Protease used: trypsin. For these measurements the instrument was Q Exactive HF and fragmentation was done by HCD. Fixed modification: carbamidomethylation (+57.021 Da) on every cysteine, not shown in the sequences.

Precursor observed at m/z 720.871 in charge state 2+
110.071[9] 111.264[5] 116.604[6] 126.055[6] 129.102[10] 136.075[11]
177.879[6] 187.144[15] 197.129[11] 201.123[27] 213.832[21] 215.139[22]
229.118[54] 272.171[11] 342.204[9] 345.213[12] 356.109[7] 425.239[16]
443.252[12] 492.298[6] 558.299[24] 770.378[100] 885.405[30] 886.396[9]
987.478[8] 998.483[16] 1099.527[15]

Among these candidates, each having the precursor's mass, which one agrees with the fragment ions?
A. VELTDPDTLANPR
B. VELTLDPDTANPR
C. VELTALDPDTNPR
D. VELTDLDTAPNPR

Choose B, VELTLDPDTANPR. The counts of b and y ions that match are 6 for A, 9 for B, 6 for C and 7 for D.

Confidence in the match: very strong
Assigned peaks:
272.171,y2 +PR
558.299,y5 +TAN
770.378,y7 +PD
885.405,y8 +D
998.483,y9 +L
1099.527,y10 +T
229.118,b2 +VE
342.204,b3 +L
443.252,b4 +T
425.239,b4-H2O
201.123,a2
187.144,internal LT-CO
197.129,internal LT-H2O
215.139,internal LT